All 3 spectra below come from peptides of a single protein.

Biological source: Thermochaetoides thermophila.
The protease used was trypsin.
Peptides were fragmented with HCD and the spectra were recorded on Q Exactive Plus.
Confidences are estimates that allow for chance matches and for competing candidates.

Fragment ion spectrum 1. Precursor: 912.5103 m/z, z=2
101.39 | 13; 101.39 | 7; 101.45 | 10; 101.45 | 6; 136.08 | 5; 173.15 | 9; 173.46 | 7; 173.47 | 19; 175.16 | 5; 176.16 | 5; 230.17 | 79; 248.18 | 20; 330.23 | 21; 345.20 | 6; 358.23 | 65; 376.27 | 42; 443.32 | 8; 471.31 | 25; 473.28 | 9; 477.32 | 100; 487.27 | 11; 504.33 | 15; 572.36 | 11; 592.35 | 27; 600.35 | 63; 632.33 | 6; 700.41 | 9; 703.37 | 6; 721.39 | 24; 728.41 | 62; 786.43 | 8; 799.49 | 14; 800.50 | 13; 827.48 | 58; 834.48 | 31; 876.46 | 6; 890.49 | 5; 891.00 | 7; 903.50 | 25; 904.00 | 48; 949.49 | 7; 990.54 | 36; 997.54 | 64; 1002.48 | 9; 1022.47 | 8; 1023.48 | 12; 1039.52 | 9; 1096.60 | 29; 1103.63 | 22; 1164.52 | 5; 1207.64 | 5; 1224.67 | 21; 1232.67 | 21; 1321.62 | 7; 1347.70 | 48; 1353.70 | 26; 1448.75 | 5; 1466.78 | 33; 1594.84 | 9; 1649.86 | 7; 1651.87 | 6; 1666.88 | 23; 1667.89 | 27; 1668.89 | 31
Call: (tmt)-QLEQVYLEDTK(tmt)
Certainty: 0.99
Assigned peaks: 136.08 = imm. Y, 230.17 = whole tag, 330.23 = a1, 358.23 = b1, 376.27 = y1, 443.32 = a2, 471.31 = b2, 477.32 = y2, 572.36 = a3, 592.35 = y3, 600.35 = b3, 700.41 = a4, 721.39 = y4, 728.41 = b4, 799.49 = a5, 827.48 = b5, 834.48 = y5, 903.50 = precursor-H2O^2, 904.00 = precursor-NH3^2, 990.54 = b6, 997.54 = y6, 1096.60 = y7, 1103.63 = b7, 1207.64 = y8-NH3, 1224.67 = y8, 1232.67 = b8, 1347.70 = b9, 1353.70 = y9, 1448.75 = b10, 1466.78 = y10
Further peaks fit a co-eluting peptide: (tmt)-DAALWYEQDGAK(tmt)/2 at m/z 912.98, with 487.27 = b3, 504.33 = y3, 786.43 = b5, 876.46 = y6, 949.49 = b6, 1039.52 = y7, 1321.62 = b9

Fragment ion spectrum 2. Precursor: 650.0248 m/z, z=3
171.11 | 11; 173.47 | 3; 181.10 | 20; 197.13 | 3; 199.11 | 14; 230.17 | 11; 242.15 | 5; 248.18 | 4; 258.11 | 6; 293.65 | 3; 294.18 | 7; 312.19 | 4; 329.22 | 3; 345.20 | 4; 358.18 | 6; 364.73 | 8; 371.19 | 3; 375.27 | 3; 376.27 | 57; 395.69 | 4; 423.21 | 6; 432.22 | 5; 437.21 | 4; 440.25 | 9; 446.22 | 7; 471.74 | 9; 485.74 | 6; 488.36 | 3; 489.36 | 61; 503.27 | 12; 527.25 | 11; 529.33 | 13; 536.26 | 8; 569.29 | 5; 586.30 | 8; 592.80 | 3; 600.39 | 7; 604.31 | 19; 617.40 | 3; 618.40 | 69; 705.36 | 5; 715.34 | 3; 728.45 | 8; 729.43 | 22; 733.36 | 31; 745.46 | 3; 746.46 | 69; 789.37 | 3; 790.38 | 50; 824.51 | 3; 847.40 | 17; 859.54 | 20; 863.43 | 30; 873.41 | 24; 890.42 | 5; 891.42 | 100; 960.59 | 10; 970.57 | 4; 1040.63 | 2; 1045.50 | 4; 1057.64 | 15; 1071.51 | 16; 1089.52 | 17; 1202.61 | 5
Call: (tmt)-DSATEGTPTLQELK(tmt)
Certainty: 0.99
Assigned peaks: 171.11 = int(TP-CO), 181.10 = int(TP-H2O), 199.11 = int(TP), 230.17 = whole tag, 242.15 = int(LQ), 258.11 = int(QE), 294.18 = int(PTL-H2O), 312.19 = int(PTL), 345.20 = b1, 364.73 = y4-H2O^2, 371.19 = int(LQE), 376.27 = y1, 432.22 = b2, 440.25 = int(PTLQ), 489.36 = y2, 503.27 = b3, 529.33 = y7^2, 569.29 = int(PTLQE), 586.30 = b4-H2O, 600.39 = y3-H2O, 604.31 = b4, 618.40 = y3, 705.36 = a5, 715.34 = b5-H2O, 728.45 = y4-H2O, 729.43 = y4-NH3, 733.36 = b5, 746.46 = y4, 790.38 = b6, 859.54 = y5, 863.43 = a7, 873.41 = b7-H2O, 891.42 = b7, 960.59 = y6, 1057.64 = y7, 1071.51 = b9-H2O, 1089.52 = b9, 1202.61 = b10

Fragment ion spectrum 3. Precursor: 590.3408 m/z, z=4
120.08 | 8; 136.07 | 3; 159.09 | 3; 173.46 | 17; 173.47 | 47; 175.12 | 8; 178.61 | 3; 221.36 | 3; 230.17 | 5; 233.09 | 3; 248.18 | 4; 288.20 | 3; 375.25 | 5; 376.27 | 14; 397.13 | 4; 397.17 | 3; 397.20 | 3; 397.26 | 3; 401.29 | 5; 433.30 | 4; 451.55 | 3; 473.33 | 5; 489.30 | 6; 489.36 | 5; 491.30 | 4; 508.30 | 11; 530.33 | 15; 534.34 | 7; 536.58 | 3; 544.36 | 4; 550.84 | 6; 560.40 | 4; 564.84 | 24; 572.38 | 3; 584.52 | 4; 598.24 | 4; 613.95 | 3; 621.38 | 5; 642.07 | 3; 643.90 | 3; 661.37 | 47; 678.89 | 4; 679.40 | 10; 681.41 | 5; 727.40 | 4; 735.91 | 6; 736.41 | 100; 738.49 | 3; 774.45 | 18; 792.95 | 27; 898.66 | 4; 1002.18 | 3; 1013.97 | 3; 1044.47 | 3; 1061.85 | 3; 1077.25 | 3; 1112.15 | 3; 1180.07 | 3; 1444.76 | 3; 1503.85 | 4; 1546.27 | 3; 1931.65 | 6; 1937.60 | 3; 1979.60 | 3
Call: (tmt)-QK(tmt)NEGILDDLIMEILR
Certainty: 0.99
Assigned peaks: 175.12 = y1, 230.17 = whole tag, 288.20 = y2, 401.29 = y3, 508.30 = b5^2, 530.33 = y4, 564.84 = b6^2, 621.38 = b7^2, 661.37 = y5, 678.89 = b8^2, 727.40 = b9-H2O^2, 736.41 = b9^2, 774.45 = y6, 792.95 = b10^2

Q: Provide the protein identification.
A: Coatomer subunit beta (CTHT_0034860, G0S6G7, Chaetomium thermophilum).

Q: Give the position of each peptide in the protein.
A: DSATEGTPTLQELK (13-26), QKNEGILDDLIMEILR (309-324), QLEQVYLEDTK (641-651).

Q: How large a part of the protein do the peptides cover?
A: Coverage = 41/959 residues = 4%.